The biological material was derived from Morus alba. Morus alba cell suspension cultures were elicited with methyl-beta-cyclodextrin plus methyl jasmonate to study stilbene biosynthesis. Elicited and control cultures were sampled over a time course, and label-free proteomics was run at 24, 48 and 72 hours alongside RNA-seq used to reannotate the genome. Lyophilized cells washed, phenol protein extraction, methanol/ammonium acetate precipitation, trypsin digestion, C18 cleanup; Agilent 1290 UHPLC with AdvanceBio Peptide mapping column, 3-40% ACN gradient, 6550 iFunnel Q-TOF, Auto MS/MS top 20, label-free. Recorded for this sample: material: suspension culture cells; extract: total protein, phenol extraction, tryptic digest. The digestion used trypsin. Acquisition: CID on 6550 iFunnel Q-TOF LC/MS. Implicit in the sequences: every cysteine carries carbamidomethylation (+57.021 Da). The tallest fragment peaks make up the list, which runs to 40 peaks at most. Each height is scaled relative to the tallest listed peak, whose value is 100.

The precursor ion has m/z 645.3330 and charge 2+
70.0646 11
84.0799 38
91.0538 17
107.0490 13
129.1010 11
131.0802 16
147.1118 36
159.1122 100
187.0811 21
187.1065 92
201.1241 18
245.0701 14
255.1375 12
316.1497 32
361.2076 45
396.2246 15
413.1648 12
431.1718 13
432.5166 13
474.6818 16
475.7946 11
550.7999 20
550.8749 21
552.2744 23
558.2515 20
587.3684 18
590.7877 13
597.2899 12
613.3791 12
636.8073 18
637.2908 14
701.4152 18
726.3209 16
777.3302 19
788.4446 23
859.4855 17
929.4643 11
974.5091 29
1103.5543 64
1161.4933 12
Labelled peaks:
mz,ion
84.0799,imm. K-NH3
129.1010,y_1-H2O
147.1118,y_1
159.1122,a_2
187.1065,b_2
316.1497,b_3
361.2076,y_3
413.1648,b_4-H2O
431.1718,b_4
552.2744,y_10++
587.3684,y_5
636.8073,precursor-NH3++
701.4152,y_6
788.4446,y_7
859.4855,y_8
929.4643,b_9
974.5091,y_9
1103.5543,y_10
Top hit: SVEDASNLIVDK
ID confidence: near certain, 99%
Elemental formula: C54H92N14O22 | Error: +0.3 ppm | Cleavages seen: 8 of 11 | From protein: Protein disulfide-isomerase (L484_013361, W9R743) | Position in protein: 148-159 | Residues whose order the peaks leave open: S1-V2, V10-D11